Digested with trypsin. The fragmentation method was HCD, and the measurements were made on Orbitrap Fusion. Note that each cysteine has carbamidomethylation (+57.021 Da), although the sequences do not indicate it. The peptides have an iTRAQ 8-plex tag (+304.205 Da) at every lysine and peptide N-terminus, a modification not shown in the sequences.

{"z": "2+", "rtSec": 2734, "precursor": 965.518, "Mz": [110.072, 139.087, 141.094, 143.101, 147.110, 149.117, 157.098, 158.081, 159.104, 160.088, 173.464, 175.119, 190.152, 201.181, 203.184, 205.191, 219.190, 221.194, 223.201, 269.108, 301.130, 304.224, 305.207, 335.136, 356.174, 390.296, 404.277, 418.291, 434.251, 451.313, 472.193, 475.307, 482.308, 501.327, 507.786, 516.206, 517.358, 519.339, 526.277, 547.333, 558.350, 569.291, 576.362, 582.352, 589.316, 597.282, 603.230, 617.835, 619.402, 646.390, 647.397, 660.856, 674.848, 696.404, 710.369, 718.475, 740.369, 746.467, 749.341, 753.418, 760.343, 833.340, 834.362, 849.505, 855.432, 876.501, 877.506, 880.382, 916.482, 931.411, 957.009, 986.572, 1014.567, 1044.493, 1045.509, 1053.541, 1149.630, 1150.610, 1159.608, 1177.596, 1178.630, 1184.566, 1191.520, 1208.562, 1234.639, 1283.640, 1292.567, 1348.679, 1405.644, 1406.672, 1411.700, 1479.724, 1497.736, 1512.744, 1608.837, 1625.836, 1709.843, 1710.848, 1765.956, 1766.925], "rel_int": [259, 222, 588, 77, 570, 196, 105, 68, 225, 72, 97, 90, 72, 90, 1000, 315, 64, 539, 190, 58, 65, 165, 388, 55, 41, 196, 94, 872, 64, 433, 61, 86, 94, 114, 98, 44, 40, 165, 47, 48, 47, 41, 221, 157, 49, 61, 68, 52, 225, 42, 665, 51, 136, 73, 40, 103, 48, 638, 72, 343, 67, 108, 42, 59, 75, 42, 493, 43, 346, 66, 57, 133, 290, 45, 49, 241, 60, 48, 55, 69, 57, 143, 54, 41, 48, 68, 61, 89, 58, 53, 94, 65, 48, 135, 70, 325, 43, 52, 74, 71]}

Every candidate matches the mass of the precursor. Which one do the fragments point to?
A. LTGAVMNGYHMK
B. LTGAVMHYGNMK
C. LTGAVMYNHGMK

B fits best. Tally of matched b and y ions: 17 for A, 25 for B and 17 for C.

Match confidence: 99%
Fragment assignments:
m/z 418.29: b1
m/z 647.40: b4
m/z 746.47: b5
m/z 877.51: b6
m/z 451.31: y1
m/z 916.48: y5
m/z 753.42: y4
m/z 1014.57: b7
m/z 110.07: Imm-H
m/z 1053.54: y6
m/z 619.40: a4
m/z 576.36: b3
m/z 390.30: a1
m/z 519.34: b2
m/z 582.35: y2
m/z 1184.57: y7
m/z 674.85: b10^2+
m/z 1512.74: y11
m/z 986.57: a7
m/z 501.33: b2-H2O
m/z 718.48: a5
m/z 507.79: b7^2+
m/z 1411.70: y10
m/z 1348.68: b10
m/z 696.40: y3
m/z 1283.64: y8
m/z 1479.72: b11
m/z 472.19: internal HYGN
m/z 849.51: a6
m/z 957.01: parent-NH3^2+
m/z 1159.61: b8-H2O
m/z 617.84: b9^2+
m/z 589.32: b8^2+
m/z 740.37: b11^2+
m/z 1234.64: b9
m/z 558.35: b3-H2O